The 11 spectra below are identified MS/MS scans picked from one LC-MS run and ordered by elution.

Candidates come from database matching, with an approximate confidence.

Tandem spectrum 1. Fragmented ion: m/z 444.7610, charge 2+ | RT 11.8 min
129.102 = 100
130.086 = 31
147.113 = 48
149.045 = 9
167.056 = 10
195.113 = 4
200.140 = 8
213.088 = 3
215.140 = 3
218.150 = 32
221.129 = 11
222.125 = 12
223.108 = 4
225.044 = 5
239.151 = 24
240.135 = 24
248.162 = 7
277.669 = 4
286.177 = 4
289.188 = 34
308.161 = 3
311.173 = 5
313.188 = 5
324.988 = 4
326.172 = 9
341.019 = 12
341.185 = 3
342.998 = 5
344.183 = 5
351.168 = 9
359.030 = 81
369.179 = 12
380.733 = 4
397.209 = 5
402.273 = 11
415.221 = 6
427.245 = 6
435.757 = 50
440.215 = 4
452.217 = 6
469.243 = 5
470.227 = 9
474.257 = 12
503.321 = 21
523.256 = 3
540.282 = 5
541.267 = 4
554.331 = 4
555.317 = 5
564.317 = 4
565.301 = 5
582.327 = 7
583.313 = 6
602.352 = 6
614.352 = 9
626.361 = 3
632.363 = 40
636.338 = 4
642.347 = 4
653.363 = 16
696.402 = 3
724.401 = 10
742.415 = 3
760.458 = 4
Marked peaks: y1 +K 147.113, y2 +A 218.150, y3 +A 289.188, y4 +I 402.273, y5 +T 503.321, y6 +E 632.363, y7 +K 760.458, y7(2+) 380.733, b7 742.415, y1-H2O 129.102, y1-NH3 130.086, y2-H2O 200.140, y6-H2O 614.352, b2-H2O 239.151, b2-NH3 240.135, b3-NH3 369.179, b4-H2O 469.243, b4-NH3 470.227, b5-H2O 582.327, b5-NH3 583.313, b6-H2O 653.363, b7-H2O 724.401, parent-H2O(2+) 435.757, internal TI 215.140, internal TIA 286.177, internal ETI-H2O 326.172, internal ETI 344.183, internal ETIA 415.221
Possible identities:
#1 QKETIAAK - 99%
Modified residues: none
Monoisotopic mass: 887.5076 Da
Share of listed intensity explained: 66%
Protein: Heat shock 70 kDa protein cognate 4 (Hsc70-4, P11147)

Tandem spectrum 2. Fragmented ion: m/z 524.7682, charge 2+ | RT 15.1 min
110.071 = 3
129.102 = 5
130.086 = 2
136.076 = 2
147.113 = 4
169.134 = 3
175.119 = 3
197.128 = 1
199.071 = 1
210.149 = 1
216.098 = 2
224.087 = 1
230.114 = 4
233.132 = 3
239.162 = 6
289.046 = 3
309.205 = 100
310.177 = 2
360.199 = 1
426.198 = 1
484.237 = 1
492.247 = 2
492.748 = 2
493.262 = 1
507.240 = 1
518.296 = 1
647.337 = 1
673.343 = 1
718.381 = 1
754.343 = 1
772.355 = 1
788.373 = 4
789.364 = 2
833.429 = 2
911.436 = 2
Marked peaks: y1 +K 147.113, y5 518.296, y8 +TDV 833.429, b2 +SQ 216.098, b8 788.373, y1-H2O 129.102, y1-NH3 130.086, b2-NH3 199.071
Possible identities:
#1 SQTDVVSANK - 90%
Modified residues: none
Monoisotopic mass: 1047.5197 Da
Share of listed intensity explained: 12%
Protein: Nucleoprotein TPR (Mgtor, A1Z8P9)

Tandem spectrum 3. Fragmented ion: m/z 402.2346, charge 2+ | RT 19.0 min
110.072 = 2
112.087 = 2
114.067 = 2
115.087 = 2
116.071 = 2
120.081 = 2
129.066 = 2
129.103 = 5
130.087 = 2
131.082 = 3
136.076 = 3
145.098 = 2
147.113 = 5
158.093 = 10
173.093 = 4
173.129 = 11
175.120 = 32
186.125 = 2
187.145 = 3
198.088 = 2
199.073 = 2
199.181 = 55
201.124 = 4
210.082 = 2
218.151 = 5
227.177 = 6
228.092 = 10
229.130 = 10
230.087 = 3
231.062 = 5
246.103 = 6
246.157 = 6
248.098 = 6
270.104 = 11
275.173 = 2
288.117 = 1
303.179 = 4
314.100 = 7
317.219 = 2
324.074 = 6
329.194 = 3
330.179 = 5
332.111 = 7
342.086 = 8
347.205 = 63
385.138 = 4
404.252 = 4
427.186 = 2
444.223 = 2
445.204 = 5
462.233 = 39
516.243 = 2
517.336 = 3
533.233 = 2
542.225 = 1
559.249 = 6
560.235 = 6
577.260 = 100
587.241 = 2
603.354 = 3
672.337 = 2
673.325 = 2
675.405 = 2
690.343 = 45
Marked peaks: y1 +K 147.113, y2 +A 218.151, y3 +V 317.219, y4 +S 404.252, y5 +I 517.336, y7 +SA 675.405, b2 +GA 129.066, y1-H2O 129.103, y1-NH3 130.087, y2-NH3 201.124, b3-H2O 198.088
Possible identities:
#1 GASAISVAK - 90%
Modified residues: none
Monoisotopic mass: 802.4549 Da
Share of listed intensity explained: 6%
Protein: Phosphate carrier protein, mitochondrial (Mpcp2, Q9XZE4)

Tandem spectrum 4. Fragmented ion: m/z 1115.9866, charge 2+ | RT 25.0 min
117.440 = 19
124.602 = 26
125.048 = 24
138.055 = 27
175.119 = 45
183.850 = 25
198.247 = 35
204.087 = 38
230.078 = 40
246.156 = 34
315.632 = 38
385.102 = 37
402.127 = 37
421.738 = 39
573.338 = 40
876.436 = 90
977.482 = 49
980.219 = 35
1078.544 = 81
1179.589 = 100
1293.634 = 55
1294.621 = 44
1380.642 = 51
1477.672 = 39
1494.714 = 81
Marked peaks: y1 +R 175.119, y2 +A 246.156, y5 +EVV 573.338, y8 +STD 876.436, y9 +T 977.482, y10 +T 1078.544, y11 +T 1179.589, y12 +N 1293.634, y14 +NS 1494.714, b2 +ND 230.078, b4 +GD 402.127, y14-NH3 1477.672, b4-NH3 385.102
Possible identities:
#1 NDGDFSTNSNTTTSTDEVVAR - 99%
Modified residues: none
Monoisotopic mass: 2229.9622 Da
Share of listed intensity explained: 64%
Protein: 205 kDa microtubule-associated protein (Map205, P23226)

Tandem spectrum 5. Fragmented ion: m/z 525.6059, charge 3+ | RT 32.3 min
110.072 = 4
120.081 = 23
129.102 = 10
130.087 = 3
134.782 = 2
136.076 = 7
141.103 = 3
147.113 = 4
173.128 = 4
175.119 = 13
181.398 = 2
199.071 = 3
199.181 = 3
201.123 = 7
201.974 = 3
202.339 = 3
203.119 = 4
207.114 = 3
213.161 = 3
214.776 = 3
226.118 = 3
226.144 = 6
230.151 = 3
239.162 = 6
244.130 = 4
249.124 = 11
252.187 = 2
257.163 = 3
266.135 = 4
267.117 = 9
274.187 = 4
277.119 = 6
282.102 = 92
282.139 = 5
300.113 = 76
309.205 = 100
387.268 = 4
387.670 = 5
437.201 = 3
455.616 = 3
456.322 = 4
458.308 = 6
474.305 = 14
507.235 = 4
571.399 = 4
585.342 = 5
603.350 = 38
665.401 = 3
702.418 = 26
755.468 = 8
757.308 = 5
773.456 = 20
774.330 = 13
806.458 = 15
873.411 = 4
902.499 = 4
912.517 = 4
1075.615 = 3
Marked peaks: y1 +R 175.119, y2 +V 274.187, y3 +I 387.268, y4 +S 474.305, y5 +E 603.350, y6 +V 702.418, b2 +DK 244.130, b7 774.330, b7(2+) 387.670, b8 +V 873.411, b8(2+) 437.201, y2-NH3 257.163, y5-H2O 585.342, b2-H2O 226.118, b7-NH3 757.308
Possible identities:
#1 DKETGENVVESIVR - 99%
Modified residues: none
Monoisotopic mass: 1573.7948 Da
Share of listed intensity explained: 23%
Protein: Staphylococcal nuclease domain-containing protein 1 (Tudor-SN, Q9W0S7)

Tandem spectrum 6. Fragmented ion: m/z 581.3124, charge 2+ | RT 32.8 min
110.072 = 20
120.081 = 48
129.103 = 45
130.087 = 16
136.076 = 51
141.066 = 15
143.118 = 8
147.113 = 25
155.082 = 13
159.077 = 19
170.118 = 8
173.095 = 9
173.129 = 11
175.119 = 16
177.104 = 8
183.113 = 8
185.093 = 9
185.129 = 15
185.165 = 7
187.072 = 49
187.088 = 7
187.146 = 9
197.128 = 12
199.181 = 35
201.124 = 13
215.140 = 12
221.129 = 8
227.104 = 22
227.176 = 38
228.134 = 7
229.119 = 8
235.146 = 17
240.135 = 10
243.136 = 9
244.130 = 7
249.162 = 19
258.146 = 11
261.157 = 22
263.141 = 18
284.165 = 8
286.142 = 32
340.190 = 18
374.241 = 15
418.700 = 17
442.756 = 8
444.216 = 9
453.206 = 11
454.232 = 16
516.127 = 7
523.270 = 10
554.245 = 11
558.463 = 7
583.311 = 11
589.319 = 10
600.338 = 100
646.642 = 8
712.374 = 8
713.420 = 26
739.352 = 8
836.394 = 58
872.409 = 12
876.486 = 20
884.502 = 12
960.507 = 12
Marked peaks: y1 +K 147.113, y2 +N 261.157, y3 +L 374.241, y5 +PE 600.338, y6 +I 713.420, y7 +Y 876.486, b2 +GE 187.072, b3 +V 286.142, y1-H2O 129.103, y1-NH3 130.087, y2-NH3 244.130, y5-NH3 583.311, a2 159.077, a3 258.146, internal IPE 340.190, internal PELN 454.232, Imm-Y 136.076
Possible identities:
#1 GEVYIPELNK - 99%
Modified residues: none
Monoisotopic mass: 1160.6077 Da
Share of listed intensity explained: 42%

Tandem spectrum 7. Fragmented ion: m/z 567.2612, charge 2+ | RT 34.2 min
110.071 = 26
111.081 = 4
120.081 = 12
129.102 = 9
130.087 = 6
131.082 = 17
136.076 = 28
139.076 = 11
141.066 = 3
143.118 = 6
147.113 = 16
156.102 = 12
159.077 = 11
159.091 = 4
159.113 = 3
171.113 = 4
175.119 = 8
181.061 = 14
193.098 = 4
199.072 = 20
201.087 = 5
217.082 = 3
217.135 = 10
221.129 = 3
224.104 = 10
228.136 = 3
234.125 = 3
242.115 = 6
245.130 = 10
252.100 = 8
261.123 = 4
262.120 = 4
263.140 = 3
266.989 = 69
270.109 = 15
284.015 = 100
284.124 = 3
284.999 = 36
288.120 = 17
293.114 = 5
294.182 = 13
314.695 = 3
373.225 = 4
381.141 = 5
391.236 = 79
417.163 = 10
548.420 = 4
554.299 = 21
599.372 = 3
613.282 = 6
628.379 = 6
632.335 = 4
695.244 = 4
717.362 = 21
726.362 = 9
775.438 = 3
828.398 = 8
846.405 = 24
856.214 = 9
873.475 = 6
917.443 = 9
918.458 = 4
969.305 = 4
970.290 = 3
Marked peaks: y1 +K 147.113, y2 +F 294.182, y3 +P 391.236, y4 +Y 554.299, y5 +Y 717.362, y6 +E 846.405, y7 +A 917.443, b2 +[+42.0106]-SS 217.082, b3 +A 288.120, b4 +E 417.163, y1-H2O 129.102, y1-NH3 130.087, y3-H2O 373.225, y6-H2O 828.398, b2-H2O 199.072, b3-H2O 270.109, Imm-F 120.081, Imm-Y 136.076
Possible identities:
#1 [+42.0106]-SSAEYYPFK - 99%
Modified residues: acetylation on the N-terminus
Monoisotopic mass: 1132.5077 Da
Share of listed intensity explained: 40%
Protein: Annexin B9 (AnxB9, P22464)

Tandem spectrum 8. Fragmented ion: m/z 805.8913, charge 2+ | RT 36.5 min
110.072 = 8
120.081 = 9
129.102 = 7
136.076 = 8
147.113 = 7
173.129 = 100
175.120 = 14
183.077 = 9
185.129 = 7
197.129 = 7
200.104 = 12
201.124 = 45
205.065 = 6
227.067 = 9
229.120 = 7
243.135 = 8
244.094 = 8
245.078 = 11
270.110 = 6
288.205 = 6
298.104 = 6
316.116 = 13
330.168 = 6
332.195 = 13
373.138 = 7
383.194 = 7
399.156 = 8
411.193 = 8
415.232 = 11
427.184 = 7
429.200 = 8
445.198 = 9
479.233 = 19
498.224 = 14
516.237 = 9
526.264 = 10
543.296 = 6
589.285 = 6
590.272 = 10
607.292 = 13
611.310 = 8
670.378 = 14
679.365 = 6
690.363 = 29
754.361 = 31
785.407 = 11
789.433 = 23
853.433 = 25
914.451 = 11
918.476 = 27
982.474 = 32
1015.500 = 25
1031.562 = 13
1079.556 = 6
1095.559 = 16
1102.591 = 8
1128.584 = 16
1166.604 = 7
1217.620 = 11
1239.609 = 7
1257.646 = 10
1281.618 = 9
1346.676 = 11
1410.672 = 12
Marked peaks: y1 +K 147.113, y3 +GQ 332.195, y4 +M[+15.9949] 479.233, y5 +Q 607.292, y6 +F 754.361, y7 +V 853.433, y8 +E 982.474, y9 +L 1095.559, y10 +A 1166.604, y11 +D 1281.618, y12 +E 1410.672, b2 +TV 201.124, b3 +E 330.168, b4 +D 445.198, b5 +A 516.237, y1-H2O 129.102, y4-CH4SO 415.232, y5-CH4SO 543.296, y5-NH3 590.272, y6-CH4SO 690.363, y7-CH4SO 789.433, y8-CH4SO 918.476, y9-CH4SO 1031.562, y10-CH4SO 1102.591, y11-CH4SO 1217.620, y12-CH4SO 1346.676, b4-H2O 427.184, b5-H2O 498.224, b6-H2O 611.310, a2 173.129, internal AL 185.129, internal M[+15.9949]G 205.065, internal ED-H2O 227.067, internal VE 229.120, internal LE 243.135, internal ED 245.078, internal EDA-H2O 298.104, internal EDA 316.116, internal EDAL 429.200, Imm-F 120.081
Possible identities:
#1 TVEDALEVFQM[+15.9949]GQK - 99%
Modified residues: oxidation on M11
Monoisotopic mass: 1609.7658 Da
Share of listed intensity explained: 73%
Protein: Kinesin-like protein (pav, Q8SXT9)

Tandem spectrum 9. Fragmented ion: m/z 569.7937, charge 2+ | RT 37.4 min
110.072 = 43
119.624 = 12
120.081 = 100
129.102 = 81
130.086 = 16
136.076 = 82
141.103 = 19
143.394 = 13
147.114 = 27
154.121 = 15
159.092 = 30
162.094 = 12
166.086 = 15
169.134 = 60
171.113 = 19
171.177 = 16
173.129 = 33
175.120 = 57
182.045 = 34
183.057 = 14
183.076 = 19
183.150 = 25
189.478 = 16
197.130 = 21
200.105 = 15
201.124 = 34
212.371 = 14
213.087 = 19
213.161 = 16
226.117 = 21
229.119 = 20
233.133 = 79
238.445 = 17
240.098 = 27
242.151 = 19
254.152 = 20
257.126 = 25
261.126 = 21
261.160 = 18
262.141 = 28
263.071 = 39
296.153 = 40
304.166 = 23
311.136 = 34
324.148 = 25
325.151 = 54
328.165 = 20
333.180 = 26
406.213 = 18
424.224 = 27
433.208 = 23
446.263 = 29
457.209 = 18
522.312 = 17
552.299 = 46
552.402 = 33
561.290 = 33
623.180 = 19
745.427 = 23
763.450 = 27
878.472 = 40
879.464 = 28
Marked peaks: y1 +K 147.114, y2 +D 262.141, y3 +A 333.180, y4 +L 446.263, y5 +D 561.290, y8 +GFI 878.472, b2 +M[+15.9949]L 261.126, y1-H2O 129.102, y1-NH3 130.086, b2-CH4SO 197.130, b3-CH4SO 254.152, a2 233.133, internal GFID 433.208, Imm-F 120.081
Possible identities:
#1 M[+15.9949]LGFIDLADK - 99%
Modified residues: oxidation on M1
Monoisotopic mass: 1137.5740 Da
Share of listed intensity explained: 30%

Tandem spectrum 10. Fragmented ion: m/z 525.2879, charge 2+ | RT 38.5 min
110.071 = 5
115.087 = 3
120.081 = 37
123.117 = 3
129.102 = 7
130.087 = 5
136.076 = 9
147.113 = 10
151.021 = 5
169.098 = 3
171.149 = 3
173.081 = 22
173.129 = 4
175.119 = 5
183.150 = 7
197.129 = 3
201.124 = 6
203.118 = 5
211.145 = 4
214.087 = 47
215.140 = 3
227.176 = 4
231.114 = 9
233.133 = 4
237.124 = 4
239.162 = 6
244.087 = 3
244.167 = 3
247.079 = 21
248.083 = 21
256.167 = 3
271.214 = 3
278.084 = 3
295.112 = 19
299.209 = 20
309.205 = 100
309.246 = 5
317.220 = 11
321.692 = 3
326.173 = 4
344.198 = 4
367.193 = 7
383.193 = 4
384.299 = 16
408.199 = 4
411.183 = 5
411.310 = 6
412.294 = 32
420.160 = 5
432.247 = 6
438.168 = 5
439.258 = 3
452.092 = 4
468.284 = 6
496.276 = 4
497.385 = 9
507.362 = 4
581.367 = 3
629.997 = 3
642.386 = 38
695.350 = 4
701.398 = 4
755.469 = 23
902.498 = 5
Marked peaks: y1 +K 147.113, y3 +GL 317.220, y4 +D 432.247, y6 +PL 642.386, y6(2+) 321.692, y7 +L 755.469, y8 +M[+15.9949] 902.498, b2 +FM[+15.9949] 295.112, b3 +L 408.199, y1-H2O 129.102, y1-NH3 130.087, y3-H2O 299.209, b2-CH4SO 231.114, b3-CH4SO 344.198, internal PLD 326.173, internal PLDG 383.193, internal LPLD 439.258, internal PLDGL 496.276, Imm-F 120.081
Possible identities:
#1 FM[+15.9949]LPLDGLK - 99%
Modified residues: oxidation on M2
Monoisotopic mass: 1048.5627 Da
Share of listed intensity explained: 33%

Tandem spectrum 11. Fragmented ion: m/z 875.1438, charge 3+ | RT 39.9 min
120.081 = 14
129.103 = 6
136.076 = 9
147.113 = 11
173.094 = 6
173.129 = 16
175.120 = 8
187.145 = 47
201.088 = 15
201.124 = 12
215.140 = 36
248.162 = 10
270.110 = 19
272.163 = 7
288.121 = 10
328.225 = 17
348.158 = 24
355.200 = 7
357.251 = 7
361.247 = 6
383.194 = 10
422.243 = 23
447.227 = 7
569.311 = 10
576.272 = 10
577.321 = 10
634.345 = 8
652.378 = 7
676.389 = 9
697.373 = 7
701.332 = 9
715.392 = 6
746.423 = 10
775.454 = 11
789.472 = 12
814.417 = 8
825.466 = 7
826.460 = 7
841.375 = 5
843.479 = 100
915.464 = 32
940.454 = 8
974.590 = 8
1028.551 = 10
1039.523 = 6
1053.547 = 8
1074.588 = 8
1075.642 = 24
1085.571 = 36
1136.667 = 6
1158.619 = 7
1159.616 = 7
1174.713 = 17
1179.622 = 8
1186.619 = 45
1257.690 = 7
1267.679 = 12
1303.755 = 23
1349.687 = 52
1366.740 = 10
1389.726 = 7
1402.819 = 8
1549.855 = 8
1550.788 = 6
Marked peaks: y1 +K 147.113, y3 +FQ 422.243, y6 +PNL 746.423, y7 +P 843.479, y10 +DSL 1158.619, y11 +V 1257.690, b2 +TI 215.140, b3 +I 328.225, b11 1267.679, b11(2+) 634.345, b12 +V 1366.740, y1-H2O 129.103, y7-NH3 826.460, a2 187.145, internal PPNLF 569.311, internal PPNLFQ 697.373, Imm-F 120.081, y10 M+1 1159.616
Possible identities:
#1 TIIVTIVHDM[+15.9949]QVVDSLPPNLFQK - 90%
Modified residues: oxidation on M10
Monoisotopic mass: 2622.4091 Da
Share of listed intensity explained: 37%
Protein: LD30155p (lost, Q9VN21)

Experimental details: Organism: Drosophila melanogaster. Recorded for this sample: strain: Schneider 2 (S2) cells; material: cultured cells; medium: Sf-900II serum-free medium. The digesting enzyme was trypsin.